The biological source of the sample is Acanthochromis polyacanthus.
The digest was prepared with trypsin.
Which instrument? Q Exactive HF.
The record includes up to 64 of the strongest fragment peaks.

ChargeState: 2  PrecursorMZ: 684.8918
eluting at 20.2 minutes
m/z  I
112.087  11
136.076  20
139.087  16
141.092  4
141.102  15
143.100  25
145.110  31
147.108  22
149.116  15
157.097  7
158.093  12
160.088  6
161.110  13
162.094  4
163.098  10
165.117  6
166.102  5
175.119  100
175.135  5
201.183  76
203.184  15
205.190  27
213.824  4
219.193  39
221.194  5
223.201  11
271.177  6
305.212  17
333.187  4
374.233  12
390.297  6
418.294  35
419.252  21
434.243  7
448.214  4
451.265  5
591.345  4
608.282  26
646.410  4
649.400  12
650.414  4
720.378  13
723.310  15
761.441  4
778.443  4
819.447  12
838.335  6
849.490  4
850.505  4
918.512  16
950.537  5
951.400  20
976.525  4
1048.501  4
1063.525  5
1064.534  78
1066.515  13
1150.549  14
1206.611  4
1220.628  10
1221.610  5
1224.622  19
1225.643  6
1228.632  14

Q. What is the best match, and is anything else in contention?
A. (itraq8)-NTAEVVYLR
Confidence in the match: high

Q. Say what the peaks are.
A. 112.087 = imm(R-NH3) | 136.076 = imm(Y) | 158.093 = y1-NH3 | 175.119 = y1 | 271.177 = y2-NH3 | 305.212 = intact tag | 419.252 = b1 | 434.243 = y3-NH3 | 451.265 = y3 | 591.345 = b3 | 649.400 = y5 | 720.378 = b4 | 778.443 = y6 | 819.447 = b5 | 849.490 = y7 | 918.512 = b6 | 950.537 = y8

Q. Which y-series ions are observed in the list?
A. y1, y3, y5, y6, y7 and y8.

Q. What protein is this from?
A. Discs, large homolog 4a (Drosophila) (A0A3Q1EKY1), residues 306 to 314 (other genes whose proteins hold it: 4).